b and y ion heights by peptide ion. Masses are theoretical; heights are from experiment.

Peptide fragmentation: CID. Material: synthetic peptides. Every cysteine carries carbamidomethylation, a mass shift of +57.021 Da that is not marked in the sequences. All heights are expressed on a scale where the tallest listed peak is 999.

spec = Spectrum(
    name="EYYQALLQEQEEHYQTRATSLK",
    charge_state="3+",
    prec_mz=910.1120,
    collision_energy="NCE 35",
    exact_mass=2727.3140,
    Mz=[293.113, 338.211, 456.177, 519.314, 534.296, 584.235, 602.825, 655.272, 667.347, 731.868, 768.356, 776.462, 795.897, 831.376, 860.418, 881.440, 924.448, 976.937, 980.990, 1009.499, 1037.532, 1067.584, 1073.050, 1105.511, 1137.080, 1138.542, 1204.643, 1218.611, 1235.069, 1291.612, 1333.686],
    ab=[30, 10, 30, 10, 50, 20, 50, 60, 50, 60, 70, 30, 200, 20, 390, 90, 340, 110, 999, 30, 799, 20, 779, 20, 310, 140, 30, 320, 100, 50, 10],
    annotation=["b2", "y6 2+", "b3", "y5", "y9 2+", "b4", "y10 2+", "b5", "y11 2+", "y12 2+", "b6", "y7", "y13 2+", "b13 2+", "y14 2+", "b7", "y15 2+", "b15 2+", "y16 2+", "b8", "y17 2+", "y9", "y18 2+", "b17 2+", "y19 2+", "b9", "y10", "y20 2+", "b20 2+", "b21 2+", "y11"]
)

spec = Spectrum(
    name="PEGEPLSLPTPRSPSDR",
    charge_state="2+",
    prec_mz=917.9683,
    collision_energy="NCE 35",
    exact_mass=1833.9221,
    Mz=[284.124, 413.167, 458.236, 474.231, 506.762, 510.219, 561.263, 563.304, 606.820, 623.304, 663.362, 710.336, 711.889, 776.410, 804.921, 814.417, 823.420, 830.912, 869.442, 1012.517, 1021.520, 1212.633, 1274.674, 1361.706, 1660.818],
    ab=[20, 70, 20, 60, 20, 10, 80, 20, 30, 30, 10, 20, 899, 30, 999, 20, 60, 20, 20, 30, 20, 10, 60, 40, 420],
    annotation=["b3", "b4", "y8 2+", "y4", "y9 2+", "b5", "y5", "y10 2+", "y11 2+", "b6", "y12 2+", "b7", "y13 2+", "y14 2+", "y15 2+", "y7", "b8", "b16 2+", "y16 2+", "y9", "b10", "y11", "b12", "b13", "b16"]
)

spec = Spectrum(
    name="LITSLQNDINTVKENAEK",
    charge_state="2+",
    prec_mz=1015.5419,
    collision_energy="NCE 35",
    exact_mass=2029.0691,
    Mz=[328.223, 347.193, 415.255, 461.235, 528.339, 573.312, 590.278, 656.398, 687.847, 718.373, 720.906, 751.876, 770.441, 785.428, 808.418, 817.441, 842.449, 851.934, 877.968, 885.468, 902.458, 918.489, 942.489, 959.000, 998.552, 1032.532, 1112.595, 1145.616, 1213.642, 1260.643, 1312.711, 1374.686, 1440.806, 1502.745, 1569.848, 1615.829, 1683.891, 1702.861, 1754.928, 1803.908, 1883.971],
    ab=[30, 60, 60, 140, 70, 70, 340, 60, 20, 649, 20, 70, 80, 30, 140, 170, 50, 450, 40, 270, 999, 240, 90, 40, 370, 350, 60, 519, 50, 320, 70, 410, 70, 280, 120, 80, 80, 50, 70, 20, 50],
    annotation=["b3", "y3", "b4", "y4", "b5", "y10 2+", "y5", "b6", "y12 2+", "y6", "b13 2+", "y13 2+", "b7", "b14 2+", "y14 2+", "y7", "b15 2+", "y15 2+", "b16 2+", "b8", "y16 2+", "y8", "b17 2+", "y17 2+", "b9", "y9", "b10", "y10", "b11", "y11", "b12", "y12", "b13", "y13", "b14", "y14", "b15", "y15", "b16", "y16", "b17"]
)

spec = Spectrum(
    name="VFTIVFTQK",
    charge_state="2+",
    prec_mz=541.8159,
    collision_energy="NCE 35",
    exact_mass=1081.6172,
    Mz=[247.144, 348.192, 376.219, 418.747, 461.276, 492.282, 523.287, 560.344, 622.356, 707.413, 735.440, 836.488],
    ab=[363, 182, 182, 45, 136, 45, 590, 136, 454, 136, 227, 999],
    annotation=["b2", "b3", "y3", "y7 2+", "b4", "y8 2+", "y4", "b5", "y5", "b6", "y6", "y7"]
)

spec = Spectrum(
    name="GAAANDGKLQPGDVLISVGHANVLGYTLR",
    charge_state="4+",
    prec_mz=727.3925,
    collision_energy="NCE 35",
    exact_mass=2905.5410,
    Mz=[271.140, 361.713, 385.183, 389.251, 399.709, 463.738, 468.269, 500.210, 500.616, 503.788, 512.265, 538.310, 540.775, 552.314, 557.231, 571.333, 572.317, 598.289, 600.828, 609.336, 628.683, 634.334, 647.823, 650.362, 661.034, 685.326, 693.878, 696.027, 703.720, 704.365, 722.420, 741.415, 750.420, 760.907, 766.745, 784.113, 785.752, 798.410, 803.120, 804.423, 806.962, 821.488, 841.462, 853.957, 856.496, 873.789, 879.477, 882.468, 903.156, 911.484, 914.010, 926.469, 935.531, 942.521, 950.997, 986.516, 991.047, 1006.568, 1023.522, 1043.537, 1055.076, 1093.072, 1111.618, 1149.614, 1178.124],
    ab=[30, 30, 20, 20, 30, 170, 10, 30, 20, 10, 20, 20, 20, 60, 20, 10, 70, 60, 70, 290, 20, 20, 180, 120, 220, 50, 350, 190, 50, 220, 60, 30, 480, 50, 80, 50, 20, 100, 230, 70, 440, 40, 250, 50, 160, 90, 230, 70, 340, 40, 70, 350, 40, 90, 30, 40, 999, 40, 10, 150, 20, 220, 20, 10, 30],
    annotation=["b4", "y6 2+", "b5", "y3", "b9 2+", "b10 2+", "y8 2+", "b6", "y14 3+", "y9 2+", "b11 2+", "y15 3+", "b12 2+", "y4", "b7", "y16 3+", "y10 2+", "b13 2+", "y11 2+", "y5", "y18 3+", "b20 3+", "b14 2+", "y12 2+", "y19 3+", "b8", "y13 2+", "b22 3+", "y20 3+", "b15 2+", "y6", "y21 3+", "y14 2+", "b16 2+", "b24 3+", "y22 3+", "b25 3+", "b9", "y23 3+", "b17 2+", "y15 2+", "y7", "y24 3+", "b18 2+", "y16 2+", "b27 3+", "y25 3+", "b19 2+", "y26 3+", "b28 3+", "y17 2+", "b10", "y8", "y18 2+", "b20 2+", "b21 2+", "y19 2+", "y9", "b11", "b22 2+", "y20 2+", "b23 2+", "y21 2+", "b24 2+", "b25 2+"]
)